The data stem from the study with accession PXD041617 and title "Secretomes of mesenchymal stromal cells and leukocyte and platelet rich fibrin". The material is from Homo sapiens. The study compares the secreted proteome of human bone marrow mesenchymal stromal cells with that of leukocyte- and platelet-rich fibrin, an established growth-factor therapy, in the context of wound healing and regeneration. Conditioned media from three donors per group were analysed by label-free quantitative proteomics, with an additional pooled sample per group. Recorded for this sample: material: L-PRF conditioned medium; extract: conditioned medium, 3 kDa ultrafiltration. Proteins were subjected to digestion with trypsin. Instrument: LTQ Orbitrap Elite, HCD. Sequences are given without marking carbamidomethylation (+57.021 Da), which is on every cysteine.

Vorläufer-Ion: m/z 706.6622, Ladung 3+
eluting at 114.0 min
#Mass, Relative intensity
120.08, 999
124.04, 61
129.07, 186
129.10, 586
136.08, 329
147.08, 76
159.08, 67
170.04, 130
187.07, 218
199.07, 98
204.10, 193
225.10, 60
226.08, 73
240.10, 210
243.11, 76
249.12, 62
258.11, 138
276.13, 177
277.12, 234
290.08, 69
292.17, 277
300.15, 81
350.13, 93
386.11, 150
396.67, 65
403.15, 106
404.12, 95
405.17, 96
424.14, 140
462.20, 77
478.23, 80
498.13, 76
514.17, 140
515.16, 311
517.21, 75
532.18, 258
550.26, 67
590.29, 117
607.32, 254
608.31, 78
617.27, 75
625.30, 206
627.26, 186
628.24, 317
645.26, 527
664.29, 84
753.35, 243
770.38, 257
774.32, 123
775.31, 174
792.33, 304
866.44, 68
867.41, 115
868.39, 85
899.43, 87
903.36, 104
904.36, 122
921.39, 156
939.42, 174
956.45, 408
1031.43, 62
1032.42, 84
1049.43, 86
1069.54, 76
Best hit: QNCELFEQLGEYKFQNA
How sure: near certain, 99%
Chemical formula: C93H136N24O31S
Calculated mass: 2116.9524 Da
Cleavages seen: 11 of 16
From protein: Albumin (ALB, P02768)
Protein positions: 414-430
Stretches of unproven order: Q1-N2, C3-E4, K13-Q15, N16-A17
Peak labels:
120.08 immonium F
136.08 immonium Y
187.07 y2-17
204.10 y2
225.10 b2-18
226.08 b2-17
240.10 internal EQ-18
243.11 b2
249.12 internal FE-28
258.11 internal EQ
276.13 internal FQ
277.12 internal FE
290.08 internal CE
292.17 internal YK
300.15 internal LGE
350.13 internal GEY
386.11 b3-17
404.12 internal NCE
405.17 internal FEQ
462.20 y4-17
478.23 internal GEYK
514.17 b4-18
515.16 b4-17
517.21 internal NCEL
532.18 b4
590.29 y5-17
607.32 y5
617.27 a5
627.26 b5-18
628.24 b5-17
645.26 b5
753.35 y6-17
770.38 y6
774.32 b6-18
775.31 b6-17
792.33 b6
899.43 y7
903.36 b7-18
921.39 b7
939.42 y8-17
956.45 y8
1031.43 b8-18
1032.42 b8-17
1049.43 b8
1069.54 y9